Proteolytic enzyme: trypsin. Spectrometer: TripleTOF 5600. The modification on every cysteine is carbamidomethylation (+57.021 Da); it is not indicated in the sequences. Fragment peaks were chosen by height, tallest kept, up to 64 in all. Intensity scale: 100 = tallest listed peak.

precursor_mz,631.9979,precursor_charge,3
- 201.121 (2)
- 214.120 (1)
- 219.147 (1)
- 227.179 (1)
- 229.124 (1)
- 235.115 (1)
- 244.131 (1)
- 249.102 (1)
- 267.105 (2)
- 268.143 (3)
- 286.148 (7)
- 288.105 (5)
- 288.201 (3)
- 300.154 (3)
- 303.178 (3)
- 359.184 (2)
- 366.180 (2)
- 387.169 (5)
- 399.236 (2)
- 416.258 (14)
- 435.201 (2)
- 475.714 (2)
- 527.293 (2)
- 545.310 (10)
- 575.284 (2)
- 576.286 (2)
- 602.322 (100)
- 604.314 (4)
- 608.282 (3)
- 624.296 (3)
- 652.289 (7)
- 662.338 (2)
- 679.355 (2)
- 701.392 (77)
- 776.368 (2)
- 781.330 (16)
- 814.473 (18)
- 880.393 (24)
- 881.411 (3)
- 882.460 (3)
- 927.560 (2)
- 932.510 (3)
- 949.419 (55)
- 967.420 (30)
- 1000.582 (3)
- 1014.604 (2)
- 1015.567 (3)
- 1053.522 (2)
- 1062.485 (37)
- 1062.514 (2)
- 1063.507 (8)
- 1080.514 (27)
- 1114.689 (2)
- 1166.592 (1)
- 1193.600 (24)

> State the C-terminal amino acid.
R = arginine.

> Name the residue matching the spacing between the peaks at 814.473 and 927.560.
Observed 113.087, residue mass 113.084, matched to leucine or isoleucine (L/I).

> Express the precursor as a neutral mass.
A neutral mass of 1892.972 Da follows from (m/z − 1.00728) × 3.

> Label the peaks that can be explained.
* 201.121 = int(SL)
* 214.120 = int(NV)
* 286.148 = y2-NH3
* 288.105 = b2
* 300.154 = int(GEI)
* 303.178 = y2
* 387.169 = b3
* 399.236 = y3-NH3
* 416.258 = y3
* 475.714 = b8-NH3^2
* 527.293 = y4-H2O
* 545.310 = y4
* 602.322 = y5
* 624.296 = a5
* 652.289 = b5
* 701.392 = y6
* 781.330 = b6
* 814.473 = y7
* 880.393 = b7
* 927.560 = y8
* 949.419 = b8-H2O
* 967.420 = b8
* 1014.604 = y9
* 1062.514 = b9-H2O
* 1063.507 = b9-NH3
* 1080.514 = b9
* 1193.600 = b10

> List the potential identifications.
[+42.0106]-MNVQHEVSLLVGEIQR [high, 99%]